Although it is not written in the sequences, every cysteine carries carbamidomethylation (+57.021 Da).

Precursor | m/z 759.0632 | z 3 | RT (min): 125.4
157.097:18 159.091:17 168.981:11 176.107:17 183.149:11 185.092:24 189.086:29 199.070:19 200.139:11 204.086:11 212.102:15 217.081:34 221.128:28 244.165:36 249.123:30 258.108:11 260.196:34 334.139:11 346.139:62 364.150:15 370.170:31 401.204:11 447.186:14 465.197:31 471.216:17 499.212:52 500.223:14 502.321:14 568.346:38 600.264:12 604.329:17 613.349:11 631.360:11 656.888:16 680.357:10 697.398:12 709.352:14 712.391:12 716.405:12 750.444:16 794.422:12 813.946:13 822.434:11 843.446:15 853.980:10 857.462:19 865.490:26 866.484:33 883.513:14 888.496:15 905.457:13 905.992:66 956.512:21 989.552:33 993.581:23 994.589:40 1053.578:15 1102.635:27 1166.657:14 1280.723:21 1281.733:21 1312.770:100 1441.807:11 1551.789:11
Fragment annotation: 260.196 y2 +LK, 502.321 y4 +LE, 631.360 y5 +E, 888.496 y7 +EK, 989.552 y8 +T, 1102.635 y9 +L, 1312.770 y11 +PI, 656.888 y11^2+, 1441.807 y12 +E, 813.946 y14^2+ +GQ, 857.462 y15^2+ +S, 905.992 y16^2+ +P, 956.512 y17^2+ +T, 217.081 b2 +DT, 364.150 b3 +F, 465.197 b4 +T, 613.349 y5-H2O, 199.070 b2-H2O, 346.139 b3-H2O, 447.186 b4-H2O, 189.086 a2, 157.097 internal PS-CO, 185.092 internal PS, 221.128 internal TF-CO, 249.123 internal TF, 258.108 internal QE, 370.170 internal PSGQ, 499.212 internal PSGQE
Peptide call: DTFTPSGQEPILTEKELELK
Match probability: 99%
Next best: nothing close
Precursor mass error: +2.0 ppm
Bonds covered: 13 of 19
Observed mass: 2274.168 Da
Residues the ladder does not order: D1-T2, G7-Q8, P10-I11, E14-K15, L17-E18, L19-K20

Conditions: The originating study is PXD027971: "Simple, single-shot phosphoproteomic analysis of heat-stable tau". Organisms in this study: Macaca mulatta and Rattus norvegicus. The proteins were cleaved with trypsin. MS used: Q Exactive.